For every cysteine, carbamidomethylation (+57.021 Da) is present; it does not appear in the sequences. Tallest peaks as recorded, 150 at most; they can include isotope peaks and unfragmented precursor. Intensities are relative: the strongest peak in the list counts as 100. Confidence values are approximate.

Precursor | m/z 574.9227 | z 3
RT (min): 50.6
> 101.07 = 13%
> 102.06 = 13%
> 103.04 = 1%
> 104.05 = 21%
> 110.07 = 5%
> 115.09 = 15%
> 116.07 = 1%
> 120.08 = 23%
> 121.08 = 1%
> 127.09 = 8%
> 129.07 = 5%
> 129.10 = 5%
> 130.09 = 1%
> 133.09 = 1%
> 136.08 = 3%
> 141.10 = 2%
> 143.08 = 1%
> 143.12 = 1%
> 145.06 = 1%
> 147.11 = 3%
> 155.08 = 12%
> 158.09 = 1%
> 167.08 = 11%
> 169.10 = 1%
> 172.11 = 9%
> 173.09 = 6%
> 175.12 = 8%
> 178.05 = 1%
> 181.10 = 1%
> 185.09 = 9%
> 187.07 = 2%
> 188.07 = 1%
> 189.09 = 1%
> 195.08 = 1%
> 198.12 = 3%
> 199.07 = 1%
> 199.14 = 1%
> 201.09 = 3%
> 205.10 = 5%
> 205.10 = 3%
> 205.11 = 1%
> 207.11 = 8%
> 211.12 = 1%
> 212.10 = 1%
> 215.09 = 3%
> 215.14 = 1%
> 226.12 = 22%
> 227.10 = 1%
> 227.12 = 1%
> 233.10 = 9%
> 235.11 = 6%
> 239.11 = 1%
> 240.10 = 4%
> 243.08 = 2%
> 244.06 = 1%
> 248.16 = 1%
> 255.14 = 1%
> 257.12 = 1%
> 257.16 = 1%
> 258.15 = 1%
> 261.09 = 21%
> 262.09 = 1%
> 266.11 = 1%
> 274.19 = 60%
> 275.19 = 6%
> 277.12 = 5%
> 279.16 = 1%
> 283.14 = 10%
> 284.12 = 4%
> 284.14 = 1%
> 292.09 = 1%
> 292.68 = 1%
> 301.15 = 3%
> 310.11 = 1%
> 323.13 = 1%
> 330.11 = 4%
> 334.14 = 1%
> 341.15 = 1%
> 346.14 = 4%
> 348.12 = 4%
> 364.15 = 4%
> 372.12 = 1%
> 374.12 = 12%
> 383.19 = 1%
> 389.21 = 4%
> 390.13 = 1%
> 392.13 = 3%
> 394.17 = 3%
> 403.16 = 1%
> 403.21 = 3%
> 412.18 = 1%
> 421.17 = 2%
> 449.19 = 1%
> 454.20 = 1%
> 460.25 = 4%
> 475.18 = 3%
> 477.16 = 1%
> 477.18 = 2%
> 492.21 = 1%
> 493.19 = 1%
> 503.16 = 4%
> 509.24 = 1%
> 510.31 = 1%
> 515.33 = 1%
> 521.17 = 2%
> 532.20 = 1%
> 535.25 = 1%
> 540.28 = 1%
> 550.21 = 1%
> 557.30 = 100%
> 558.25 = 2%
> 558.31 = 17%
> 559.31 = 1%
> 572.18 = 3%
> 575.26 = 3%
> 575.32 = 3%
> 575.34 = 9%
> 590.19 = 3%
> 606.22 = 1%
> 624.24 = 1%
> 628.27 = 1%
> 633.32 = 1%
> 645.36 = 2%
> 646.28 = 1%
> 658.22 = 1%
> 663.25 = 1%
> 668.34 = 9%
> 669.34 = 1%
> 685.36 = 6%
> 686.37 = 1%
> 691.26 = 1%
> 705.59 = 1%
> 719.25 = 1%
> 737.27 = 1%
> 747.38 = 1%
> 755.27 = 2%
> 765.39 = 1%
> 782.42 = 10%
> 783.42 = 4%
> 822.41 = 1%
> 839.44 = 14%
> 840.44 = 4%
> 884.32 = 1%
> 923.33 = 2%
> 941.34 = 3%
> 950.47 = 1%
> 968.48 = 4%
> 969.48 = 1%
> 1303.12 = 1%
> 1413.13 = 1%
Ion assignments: 101.07 (imm(Q)) | 102.06 (a1) | 104.05 (imm(M)) | 120.08 (imm(F)) | 121.08 (imm(F)+i) | 127.09 (int(GP-CO)) | 141.10 (int(PA-CO)) | 155.08 (int(GP)) | 158.09 (y1-NH3) | 169.10 (int(PA)) | 175.12 (y1) | 187.07 (int(EG)) | 198.12 (int(PQ-CO)) | 207.11 (int(SF-CO)) | 226.12 (int(PQ)) | 227.12 (int(PQ)+i) | 233.10 (a2) | 235.11 (int(SF)) | 243.08 (b2-H2O) | 257.16 (y2-NH3) | 261.09 (b2) | 262.09 (b2+i) | 266.11 (int(EGP-H2O)) | 274.19 (y2) | 275.19 (y2+i) | 277.12 (int(FE)) | 279.16 (y5(2+)) | 283.14 (int(GPQ)) | 284.12 (int(EGP)) | 284.14 (int(GPQ)+i) | 330.11 (int(MES-H2O)) | 334.14 (int(FEG)) | 346.14 (int(ESF-H2O)) | 348.12 (int(MES)) | 364.15 (int(ESF)) | 374.12 (b3-H2O) | 383.19 (int(PADV)) | 389.21 (y3) | 392.13 (b3) | 412.18 (int(EGPQ)) | 421.17 (int(SFEG)) | 460.25 (y4) | 493.19 (int(ESFE)) | 503.16 (b4-H2O) | 509.24 (int(PQPAD)) | 521.17 (b4) | 540.28 (y5-NH3) | 557.30 (y5) | 558.31 (y5+i) | 559.31 (y5+2i) | 590.19 (b5-H2O) | 668.34 (y6-NH3) | 669.34 (y6-NH3+i) | 685.36 (y6) | 686.37 (y6+i) | 737.27 (b6-H2O) | 755.27 (b6) | 765.39 (y7-NH3) | 782.42 (y7) | 783.42 (y7+i) | 822.41 (y8-NH3) | 839.44 (y8) | 840.44 (y8+i) | 884.32 (b7) | 923.33 (b8-H2O) | 941.34 (b8) | 950.47 (y9-H2O) | 968.48 (y9) | 969.48 (y9+i)
Proposed peptides:
1) EMMESFEGPQPADVR (near certain, 99%)
PTMs: none; Elemental formula: C72H111N19O26S2; Calculated monoisotopic mass: 1721.7389 Da; Precursor mass error: +4.3 ppm; Share of listed intensity explained: 75%; Bond coverage: 12 of 14; From protein: RNA-binding protein 5 (RBM5, P52756); Protein positions: 116-130; Organism: Homo sapiens

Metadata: Sample origin: Homo sapiens. Sample conditions: strain: U2OS; material: cells; method: Q Exactive HF; fraction: F1. Proteolytic enzyme: trypsin. The data were collected using HCD fragmentation.